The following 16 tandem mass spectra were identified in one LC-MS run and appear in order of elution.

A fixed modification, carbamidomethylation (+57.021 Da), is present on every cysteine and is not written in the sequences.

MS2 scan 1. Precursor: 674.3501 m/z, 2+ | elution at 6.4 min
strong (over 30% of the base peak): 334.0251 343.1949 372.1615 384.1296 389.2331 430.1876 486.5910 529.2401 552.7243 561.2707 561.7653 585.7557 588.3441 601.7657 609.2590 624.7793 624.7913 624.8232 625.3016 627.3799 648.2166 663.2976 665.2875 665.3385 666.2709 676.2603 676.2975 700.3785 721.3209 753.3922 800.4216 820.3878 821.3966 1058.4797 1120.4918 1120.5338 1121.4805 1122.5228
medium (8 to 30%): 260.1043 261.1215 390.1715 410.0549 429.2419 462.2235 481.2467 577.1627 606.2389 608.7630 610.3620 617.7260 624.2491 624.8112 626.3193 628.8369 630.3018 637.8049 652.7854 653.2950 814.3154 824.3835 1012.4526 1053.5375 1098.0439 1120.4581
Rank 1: VKDGKVCVSAER, 99%
Formula: C55H98N18O19S | Monoisotopic mass: 1346.6976 Da | Backbone bonds with an ion: 6 of 11 | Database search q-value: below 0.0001 | Precursor neutral mass: 1346.686 Da
Ion assignments:
y4 462.2235
y6 721.3209
y7 820.3878
y10 1120.5338
y11^2 624.8232
b3 343.1949
b6 627.3799
b6-17 610.3620
prec-18^2 665.3385
KDGK internal 429.2419

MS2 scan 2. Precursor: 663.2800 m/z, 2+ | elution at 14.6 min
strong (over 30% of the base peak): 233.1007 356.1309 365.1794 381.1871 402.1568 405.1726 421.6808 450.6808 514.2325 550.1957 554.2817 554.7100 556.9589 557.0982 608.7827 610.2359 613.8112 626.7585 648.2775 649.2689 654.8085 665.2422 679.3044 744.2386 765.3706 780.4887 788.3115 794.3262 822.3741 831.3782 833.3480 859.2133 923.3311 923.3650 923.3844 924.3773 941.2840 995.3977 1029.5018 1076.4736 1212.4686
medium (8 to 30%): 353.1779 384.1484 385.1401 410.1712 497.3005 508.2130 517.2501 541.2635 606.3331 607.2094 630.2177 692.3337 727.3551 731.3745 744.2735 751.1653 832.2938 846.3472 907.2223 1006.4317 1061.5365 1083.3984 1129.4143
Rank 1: LSMAEDNAESMK, 90%
Formula: C52H88N14O22S2 | Monoisotopic mass: 1324.5639 Da | Backbone bonds with an ion: 5 of 11 | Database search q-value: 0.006 | Precursor neutral mass: 1324.545 Da
Ion assignments:
y3 365.1794
y6 679.3044
y7 794.3262
y8 923.3844
y11 1212.4686
y10-17^2 554.7100
b5-18 514.2325
b7-17 744.2735

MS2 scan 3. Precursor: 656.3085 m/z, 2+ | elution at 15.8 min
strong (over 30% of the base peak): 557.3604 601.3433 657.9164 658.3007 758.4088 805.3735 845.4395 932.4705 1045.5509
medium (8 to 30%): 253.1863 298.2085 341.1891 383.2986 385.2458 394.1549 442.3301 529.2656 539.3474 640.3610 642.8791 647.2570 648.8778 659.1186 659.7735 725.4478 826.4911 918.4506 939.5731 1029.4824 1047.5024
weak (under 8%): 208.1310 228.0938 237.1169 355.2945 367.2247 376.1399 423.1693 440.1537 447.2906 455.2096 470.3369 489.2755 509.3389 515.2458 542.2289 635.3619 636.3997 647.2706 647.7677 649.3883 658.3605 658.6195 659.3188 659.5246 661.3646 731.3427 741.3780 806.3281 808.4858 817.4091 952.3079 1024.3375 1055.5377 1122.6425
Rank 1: TYEIFETSHGK, 90%
Formula: C59H86N14O20 | Monoisotopic mass: 1310.6143 Da | Backbone bonds with an ion: 6 of 10 | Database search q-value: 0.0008 | Precursor neutral mass: 1310.602 Da
Ion assignments:
y3 341.1891
y5 529.2656
y6 658.3007
y7 805.3735
y8 918.4506
y9 1047.5024
b3 394.1549
y9-18 1029.4824
y9-18^2 515.2458
a2 237.1169

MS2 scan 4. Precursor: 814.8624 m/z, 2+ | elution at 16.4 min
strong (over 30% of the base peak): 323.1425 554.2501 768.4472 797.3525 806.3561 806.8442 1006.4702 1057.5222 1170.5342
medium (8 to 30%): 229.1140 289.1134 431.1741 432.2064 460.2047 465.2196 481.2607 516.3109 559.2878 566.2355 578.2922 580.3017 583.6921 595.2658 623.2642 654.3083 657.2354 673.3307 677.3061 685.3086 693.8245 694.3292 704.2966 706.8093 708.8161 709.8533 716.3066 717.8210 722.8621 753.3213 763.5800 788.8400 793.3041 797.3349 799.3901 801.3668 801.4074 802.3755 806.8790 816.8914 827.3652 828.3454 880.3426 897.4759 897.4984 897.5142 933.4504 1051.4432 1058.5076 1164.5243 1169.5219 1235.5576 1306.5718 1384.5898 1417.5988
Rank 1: GHQHYGFGGETWPR, 90%
Formula: C74H97N23O20 | Monoisotopic mass: 1627.7280 Da | Backbone bonds with an ion: 6 of 13 | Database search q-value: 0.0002 | Precursor neutral mass: 1627.710 Da
Ion assignments:
y4 559.2878
y7 802.3755
y9 1006.4702
y10 1169.5219
y11 1306.5718
y12^2 717.8210
b3 323.1425
b4 460.2047
b5 623.2642
b7 827.3652
y12-17 1417.5988
y12-18^2 708.8161
a4 432.2064
a5 595.2658
prec-17^2 806.3561
y10 iso1 1170.5342

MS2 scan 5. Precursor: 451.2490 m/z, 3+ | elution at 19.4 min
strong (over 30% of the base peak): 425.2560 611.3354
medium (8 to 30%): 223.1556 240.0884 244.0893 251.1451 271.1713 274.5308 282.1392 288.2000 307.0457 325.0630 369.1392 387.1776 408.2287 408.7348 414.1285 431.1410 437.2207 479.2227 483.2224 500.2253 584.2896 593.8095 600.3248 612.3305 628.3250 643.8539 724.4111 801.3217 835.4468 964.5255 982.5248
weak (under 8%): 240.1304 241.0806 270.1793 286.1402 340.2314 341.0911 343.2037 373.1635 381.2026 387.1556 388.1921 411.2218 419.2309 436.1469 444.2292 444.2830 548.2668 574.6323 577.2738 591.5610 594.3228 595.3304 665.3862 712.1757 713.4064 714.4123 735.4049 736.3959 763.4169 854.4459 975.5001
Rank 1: LKEEQIWHIR, 90%
Formula: C62H98N18O16 | Monoisotopic mass: 1350.7408 Da | Backbone bonds with an ion: 4 of 9 | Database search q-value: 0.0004 | Precursor neutral mass: 1350.725 Da
Ion assignments:
y2 288.2000
y3 425.2560
y4 611.3354
y5 724.4111
b5 628.3250
y2-17 271.1713
y3-17 408.2287
y6-17 835.4468
a5 600.3248

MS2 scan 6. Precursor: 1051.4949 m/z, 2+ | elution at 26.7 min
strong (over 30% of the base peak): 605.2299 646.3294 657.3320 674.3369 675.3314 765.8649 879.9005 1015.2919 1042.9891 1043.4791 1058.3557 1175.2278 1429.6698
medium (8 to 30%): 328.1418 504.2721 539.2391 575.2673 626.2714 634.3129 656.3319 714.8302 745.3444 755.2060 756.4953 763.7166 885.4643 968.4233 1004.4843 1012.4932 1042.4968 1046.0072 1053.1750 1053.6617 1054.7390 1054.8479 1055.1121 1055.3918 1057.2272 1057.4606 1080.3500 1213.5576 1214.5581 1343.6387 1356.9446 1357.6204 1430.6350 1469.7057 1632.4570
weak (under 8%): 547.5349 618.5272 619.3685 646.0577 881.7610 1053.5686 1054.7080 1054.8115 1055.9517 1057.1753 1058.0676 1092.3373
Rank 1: GSTVETVSQNSEHLEELSR, 90%
Formula: C85H140N26O36 | Monoisotopic mass: 2100.9924 Da | Backbone bonds with an ion: 6 of 18 | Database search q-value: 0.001 | Precursor neutral mass: 2100.975 Da
Ion assignments:
y4 504.2721
y8 1012.4932
y10 1213.5576
y12^2 714.8302
b6 575.2673
b7 674.3369
b14 1469.7057
b7-18 656.3319
a7 646.3294
prec-18^2 1042.4968
prec-17^2 1042.9891
y10 iso1 1214.5581

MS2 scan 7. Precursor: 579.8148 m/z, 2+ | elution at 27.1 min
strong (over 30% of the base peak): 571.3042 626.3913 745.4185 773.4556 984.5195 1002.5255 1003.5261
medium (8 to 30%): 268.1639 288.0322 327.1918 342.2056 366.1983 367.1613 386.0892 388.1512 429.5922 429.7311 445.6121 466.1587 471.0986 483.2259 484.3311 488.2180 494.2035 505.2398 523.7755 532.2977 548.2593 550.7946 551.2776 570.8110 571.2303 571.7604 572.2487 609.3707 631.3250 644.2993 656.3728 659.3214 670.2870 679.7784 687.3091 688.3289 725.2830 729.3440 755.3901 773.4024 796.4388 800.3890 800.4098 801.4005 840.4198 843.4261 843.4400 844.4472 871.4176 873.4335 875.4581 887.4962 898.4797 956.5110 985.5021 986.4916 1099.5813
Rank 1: RDNFPGLALR, 99%
Formula: C51H83N17O14 | Monoisotopic mass: 1157.6305 Da | Backbone bonds with an ion: 8 of 9 | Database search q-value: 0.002 | Precursor neutral mass: 1157.615 Da
Ion assignments:
y6 626.3913
y7 773.4556
y8 887.4962
y9 1002.5255
b6 687.3091
b7 800.4098
b8 871.4176
b9 984.5195
y3-17 342.2056
y6-17 609.3707
y9-17 985.5021
b6-17 670.2870
a6 659.3214
a8 843.4400
prec-18^2 570.8110
prec-17^2 571.3042
PGL internal 268.1639
a8 iso1 844.4472
y9 iso1 1003.5261

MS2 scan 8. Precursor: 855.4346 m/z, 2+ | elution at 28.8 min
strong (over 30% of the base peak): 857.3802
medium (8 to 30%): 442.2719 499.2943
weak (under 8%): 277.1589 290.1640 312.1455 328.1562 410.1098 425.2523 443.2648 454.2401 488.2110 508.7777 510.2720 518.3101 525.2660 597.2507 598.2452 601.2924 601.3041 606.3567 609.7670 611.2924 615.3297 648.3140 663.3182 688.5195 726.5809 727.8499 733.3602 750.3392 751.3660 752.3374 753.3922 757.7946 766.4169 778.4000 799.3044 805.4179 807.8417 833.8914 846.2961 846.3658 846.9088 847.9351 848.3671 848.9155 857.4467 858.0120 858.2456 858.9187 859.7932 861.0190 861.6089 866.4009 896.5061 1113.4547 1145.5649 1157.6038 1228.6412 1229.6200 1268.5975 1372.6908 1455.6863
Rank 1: HISSGATCLNNIPGIR, 90%
Formula: C71H120N24O23S | Monoisotopic mass: 1708.8679 Da | Backbone bonds with an ion: 4 of 15 | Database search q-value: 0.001 | Precursor neutral mass: 1708.855 Da
Ion assignments:
y4 442.2719
y10 1157.6038
y11 1228.6412
y13 1372.6908
b12 1268.5975
y4-17 425.2523
y7-17 766.4169
y15-17^2 778.4000

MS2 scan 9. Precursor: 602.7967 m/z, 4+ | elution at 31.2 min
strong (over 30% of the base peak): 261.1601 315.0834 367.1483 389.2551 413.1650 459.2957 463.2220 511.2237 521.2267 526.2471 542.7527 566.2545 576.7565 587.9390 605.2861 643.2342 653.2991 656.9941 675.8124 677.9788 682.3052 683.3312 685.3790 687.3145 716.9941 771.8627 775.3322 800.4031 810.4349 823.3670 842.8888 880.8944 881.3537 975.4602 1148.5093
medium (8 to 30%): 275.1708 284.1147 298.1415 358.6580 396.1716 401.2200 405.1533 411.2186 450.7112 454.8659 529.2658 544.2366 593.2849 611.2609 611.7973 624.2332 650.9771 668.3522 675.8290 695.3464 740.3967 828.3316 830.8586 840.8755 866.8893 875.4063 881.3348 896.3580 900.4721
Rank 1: FLTPGLTHTM(ox)EQHVDPEALQK, 90%
Formula: C106H166N28O34S | Monoisotopic mass: 2407.1842 Da | Backbone bonds with an ion: 5 of 20 | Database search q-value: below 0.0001 | Precursor neutral mass: 2407.158 Da
Ion assignments:
y2 275.1708
y4 459.2957
y6 685.3790
y7 800.4031
b2 261.1601
b17^2 975.4602
y6-17 668.3522

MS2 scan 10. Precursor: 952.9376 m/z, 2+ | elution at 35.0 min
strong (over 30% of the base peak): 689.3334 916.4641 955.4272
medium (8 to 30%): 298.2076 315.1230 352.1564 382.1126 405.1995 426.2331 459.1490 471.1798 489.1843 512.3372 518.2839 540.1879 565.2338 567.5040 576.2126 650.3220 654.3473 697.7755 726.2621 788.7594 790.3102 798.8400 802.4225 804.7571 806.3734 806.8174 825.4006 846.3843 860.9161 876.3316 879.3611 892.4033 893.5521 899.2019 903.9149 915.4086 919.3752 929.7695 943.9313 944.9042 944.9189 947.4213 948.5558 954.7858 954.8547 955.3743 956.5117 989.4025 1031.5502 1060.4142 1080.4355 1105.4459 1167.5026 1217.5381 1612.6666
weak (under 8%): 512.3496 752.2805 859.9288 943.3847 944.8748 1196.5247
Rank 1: DAAGSSSEGNLNLGNLEEK, 90%
Formula: C76H125N23O34 | Monoisotopic mass: 1903.8759 Da | Backbone bonds with an ion: 10 of 18 | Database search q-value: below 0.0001 | Precursor neutral mass: 1903.861 Da
Ion assignments:
y3 405.1995
y4 518.2839
y6 689.3334
y7 802.4225
y8 916.4641
y17^2 859.9288
b4 315.1230
b6 489.1843
b7 576.2126
b10 876.3316
b11 989.4025
b6-18 471.1798
b17-17 1612.6666
prec-18^2 943.9313

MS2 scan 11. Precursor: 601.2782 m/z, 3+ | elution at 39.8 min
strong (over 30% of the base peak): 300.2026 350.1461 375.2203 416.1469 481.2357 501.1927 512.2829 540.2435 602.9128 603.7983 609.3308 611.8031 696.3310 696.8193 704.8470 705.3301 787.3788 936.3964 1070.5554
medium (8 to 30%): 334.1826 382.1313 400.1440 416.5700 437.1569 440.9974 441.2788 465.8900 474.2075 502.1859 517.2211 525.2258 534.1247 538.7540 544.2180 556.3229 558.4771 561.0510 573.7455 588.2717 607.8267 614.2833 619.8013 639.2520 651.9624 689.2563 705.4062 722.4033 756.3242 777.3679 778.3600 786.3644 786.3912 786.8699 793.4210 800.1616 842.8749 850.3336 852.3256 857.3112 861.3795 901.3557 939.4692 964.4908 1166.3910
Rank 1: TEYWTMMHIPHVEK, 90%
Formula: C82H120N20O22S2 | Monoisotopic mass: 1800.8327 Da | Backbone bonds with an ion: 6 of 13 | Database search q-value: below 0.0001 | Precursor neutral mass: 1800.813 Da
Ion assignments:
y3 375.2203
y4 512.2829
y5 609.3308
y10^2 611.8031
y11^2 704.8470
y12^2 786.3912
y6-17 705.4062
y11-17^2 696.3310
y12-18^2 777.3679

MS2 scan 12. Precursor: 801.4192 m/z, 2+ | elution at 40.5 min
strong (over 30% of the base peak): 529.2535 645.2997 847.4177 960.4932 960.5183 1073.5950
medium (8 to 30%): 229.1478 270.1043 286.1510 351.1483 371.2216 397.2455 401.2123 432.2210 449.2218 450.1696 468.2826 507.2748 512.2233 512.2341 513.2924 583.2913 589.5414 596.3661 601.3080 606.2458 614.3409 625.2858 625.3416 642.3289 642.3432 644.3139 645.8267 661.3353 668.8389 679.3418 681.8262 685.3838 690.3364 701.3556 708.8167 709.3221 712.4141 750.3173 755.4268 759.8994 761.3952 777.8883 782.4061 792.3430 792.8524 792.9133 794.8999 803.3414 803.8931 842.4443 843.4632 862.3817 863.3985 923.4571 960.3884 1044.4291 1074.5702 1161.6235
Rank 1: ATDLQILSTQVEQR, 90%
Formula: C67H116N20O25 | Monoisotopic mass: 1600.8420 Da | Backbone bonds with an ion: 4 of 13 | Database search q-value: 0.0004 | Precursor neutral mass: 1600.824 Da
Ion assignments:
y3 432.2210
y7 847.4177
y8 960.5183
y9 1073.5950
b5 529.2535
b6 642.3432
b7 755.4268
y2-17 286.1510
y5-17 642.3289
b3-18 270.1043
b5-17 512.2341
prec-17^2 792.9133

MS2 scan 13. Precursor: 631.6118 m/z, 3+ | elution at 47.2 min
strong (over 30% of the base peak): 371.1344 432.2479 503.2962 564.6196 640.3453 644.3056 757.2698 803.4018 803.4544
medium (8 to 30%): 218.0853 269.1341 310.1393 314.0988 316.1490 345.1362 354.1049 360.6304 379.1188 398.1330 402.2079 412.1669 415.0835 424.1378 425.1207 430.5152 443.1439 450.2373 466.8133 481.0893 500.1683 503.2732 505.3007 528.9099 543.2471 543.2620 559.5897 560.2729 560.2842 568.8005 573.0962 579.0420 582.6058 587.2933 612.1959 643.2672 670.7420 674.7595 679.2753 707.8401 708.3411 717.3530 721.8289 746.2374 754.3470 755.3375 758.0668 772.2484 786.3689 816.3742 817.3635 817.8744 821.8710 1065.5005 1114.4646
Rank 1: EDSEQWDSIYHALGSR, 90%
Formula: C81H117N23O30 | Monoisotopic mass: 1891.8337 Da | Backbone bonds with an ion: 4 of 15 | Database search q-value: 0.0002 | Precursor neutral mass: 1891.814 Da
Ion assignments:
y4 432.2479
y5 503.2962
y6 640.3453
y7 803.4018
y7^2 402.2079
y7-17 786.3689
y8-17^2 450.2373
y11-17^2 644.3056
y12-18^2 707.8401
y12-17^2 708.3411
y14-17^2 816.3742
b3-18 314.0988
b4-18 443.1439
b6-18 757.2698
DSI internal 316.1490
SEQ internal 345.1362

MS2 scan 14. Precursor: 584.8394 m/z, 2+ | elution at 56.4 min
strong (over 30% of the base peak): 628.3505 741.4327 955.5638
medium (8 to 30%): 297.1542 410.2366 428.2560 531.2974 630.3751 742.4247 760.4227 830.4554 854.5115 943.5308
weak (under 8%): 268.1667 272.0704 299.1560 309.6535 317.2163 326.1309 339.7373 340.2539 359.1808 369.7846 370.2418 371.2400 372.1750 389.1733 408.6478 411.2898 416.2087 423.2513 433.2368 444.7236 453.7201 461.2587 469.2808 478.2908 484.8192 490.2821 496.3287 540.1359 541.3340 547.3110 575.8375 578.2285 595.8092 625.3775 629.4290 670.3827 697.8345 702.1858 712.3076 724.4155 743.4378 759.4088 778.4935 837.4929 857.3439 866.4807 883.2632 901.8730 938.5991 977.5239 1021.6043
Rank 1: NVTLLPVAWR, 99%
Formula: C55H89N15O13 | Monoisotopic mass: 1167.6764 Da | Backbone bonds with an ion: 5 of 9 | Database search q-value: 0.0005 | Precursor neutral mass: 1167.664 Da
Ion assignments:
y4 531.2974
y5 628.3505
y6 741.4327
y7 854.5115
y8 955.5638
y8^2 478.2908
b4 428.2560
b5 541.3340
y6-17 724.4155
y7-17 837.4929
y8-18^2 469.2808
b3-18 297.1542
b4-18 410.2366
b9-17 977.5239
prec-18^2 575.8375
Likely also present: ILLAELEQLK [z=2] - b3 340.2539, b4 411.2898, y5 630.3751, y7 830.4554, y8 943.5308

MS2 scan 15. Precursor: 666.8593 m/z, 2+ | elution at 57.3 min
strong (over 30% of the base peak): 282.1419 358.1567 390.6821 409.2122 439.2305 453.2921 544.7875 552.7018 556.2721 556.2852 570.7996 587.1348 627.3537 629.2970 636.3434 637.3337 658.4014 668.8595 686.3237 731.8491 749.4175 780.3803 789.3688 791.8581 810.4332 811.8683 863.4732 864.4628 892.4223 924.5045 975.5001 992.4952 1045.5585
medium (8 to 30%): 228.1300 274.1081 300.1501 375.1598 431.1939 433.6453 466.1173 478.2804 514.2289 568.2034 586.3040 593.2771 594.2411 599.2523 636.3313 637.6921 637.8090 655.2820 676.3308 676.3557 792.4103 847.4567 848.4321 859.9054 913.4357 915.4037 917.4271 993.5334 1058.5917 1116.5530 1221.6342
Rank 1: LNIENLNLSFR, 90%
Formula: C59H97N17O18 | Monoisotopic mass: 1331.7197 Da | Backbone bonds with an ion: 6 of 10 | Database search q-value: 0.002 | Precursor neutral mass: 1331.704 Da
Ion assignments:
y3 409.2122
y5 636.3434
y6 749.4175
y7 863.4732
y8 992.4952
b2 228.1300
b8 924.5045
y9-17^2 544.7875
b9-18 993.5334

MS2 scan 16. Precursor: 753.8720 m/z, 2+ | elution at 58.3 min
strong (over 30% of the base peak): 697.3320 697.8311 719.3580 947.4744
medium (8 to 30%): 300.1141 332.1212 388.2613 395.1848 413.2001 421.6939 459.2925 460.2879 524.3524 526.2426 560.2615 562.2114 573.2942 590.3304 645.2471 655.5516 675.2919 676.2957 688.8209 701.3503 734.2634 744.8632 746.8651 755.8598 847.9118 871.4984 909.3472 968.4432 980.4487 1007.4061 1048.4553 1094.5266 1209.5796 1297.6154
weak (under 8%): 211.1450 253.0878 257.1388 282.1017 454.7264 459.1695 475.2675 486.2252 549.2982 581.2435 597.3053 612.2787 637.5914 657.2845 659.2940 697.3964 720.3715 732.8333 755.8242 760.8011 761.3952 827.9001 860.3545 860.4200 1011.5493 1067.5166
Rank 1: LPSDFDIEMALQK, 99%
Formula: C67H107N15O22S | Monoisotopic mass: 1505.7436 Da | Backbone bonds with an ion: 10 of 12 | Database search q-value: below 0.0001 | Precursor neutral mass: 1505.729 Da
Ion assignments:
y3 388.2613
y4 459.2925
y5 590.3304
y6 719.3580
y8 947.4744
y9 1094.5266
y10 1209.5796
y12^2 697.3320
b2 211.1450
b4 413.2001
b5 560.2615
b6 675.2919
b9 1048.4553
y5-17 573.2942
y6-18 701.3503
y12-17^2 688.8209
b4-18 395.1848
b6-18 657.2845
prec-18^2 744.8632
PSD internal 300.1141
PSDFD internal 562.2114
y12^2 iso1 697.8311

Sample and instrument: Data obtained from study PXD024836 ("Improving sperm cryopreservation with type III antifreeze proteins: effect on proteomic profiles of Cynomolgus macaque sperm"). Protease: trypsin. Instrument used: timsTOF Pro.